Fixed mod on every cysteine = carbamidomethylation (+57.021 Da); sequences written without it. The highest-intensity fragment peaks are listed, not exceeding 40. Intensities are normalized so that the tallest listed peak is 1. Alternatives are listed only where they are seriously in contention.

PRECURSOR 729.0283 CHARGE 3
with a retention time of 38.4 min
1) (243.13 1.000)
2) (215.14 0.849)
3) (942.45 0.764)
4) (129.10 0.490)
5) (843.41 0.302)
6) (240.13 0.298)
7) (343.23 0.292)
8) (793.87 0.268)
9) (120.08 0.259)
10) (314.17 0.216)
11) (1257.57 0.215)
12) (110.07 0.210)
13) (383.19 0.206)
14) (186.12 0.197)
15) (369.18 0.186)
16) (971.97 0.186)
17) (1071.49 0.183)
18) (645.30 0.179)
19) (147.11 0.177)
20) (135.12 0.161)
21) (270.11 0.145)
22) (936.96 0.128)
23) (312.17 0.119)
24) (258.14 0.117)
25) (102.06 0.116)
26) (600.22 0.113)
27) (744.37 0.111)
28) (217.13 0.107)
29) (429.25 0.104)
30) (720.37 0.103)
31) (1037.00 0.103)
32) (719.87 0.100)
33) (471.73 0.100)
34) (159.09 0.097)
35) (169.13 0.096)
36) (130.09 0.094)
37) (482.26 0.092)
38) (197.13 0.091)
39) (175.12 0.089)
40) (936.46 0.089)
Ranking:
#1 IEASVVGSGKWEPCNNNPVK - probable
Elemental formula: C94H149N27O31S | Theoretical neutral mass: 2184.0634 Da | Mass error: -0.1 ppm | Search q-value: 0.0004 | Protein: Myomesin-1 (Myom1, Q62234) | Protein positions: 753-772 | Neutral mass: 2184.063 Da | Cleavage: one end was not made by the enzyme | Stretches of unproven order: I1-E2, S4-V5, G7-K10, P13-N17, P18-V19
Peak assignments: 147.11 is y1, 343.23 is y3, 942.45 is y8, 471.73 is y8++, 1071.49 is y9, 1257.57 is y10, 793.87 is y14++, 843.41 is y15++, 936.46 is y17++, 971.97 is y18++, 243.13 is b2, 314.17 is b3, 129.10 is y1-H2O, 130.09 is y1-NH3, 383.19 is b4-H2O, 482.26 is b5-H2O, 215.14 is a2, 169.13 is int PV-CO, 186.12 is int GK, 197.13 is int PV, 240.13 is int ASV-H2O, 258.14 is int ASV, 600.22 is int PCNNN, 102.06 is Imm-E, 159.09 is Imm-W, 936.96 is y17++ isotope

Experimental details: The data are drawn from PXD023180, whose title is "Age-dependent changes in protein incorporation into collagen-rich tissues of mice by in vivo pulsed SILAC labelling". Sampled organism(s): Mus musculus. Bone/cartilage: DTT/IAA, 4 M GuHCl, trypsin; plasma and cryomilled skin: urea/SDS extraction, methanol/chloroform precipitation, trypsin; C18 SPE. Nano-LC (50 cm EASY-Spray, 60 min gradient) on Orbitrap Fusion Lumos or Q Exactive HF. Recorded for this sample: treatment: pulsed SILAC heavy lysine diet. The enzyme used for digestion was trypsin. Fragmentation method: HCD.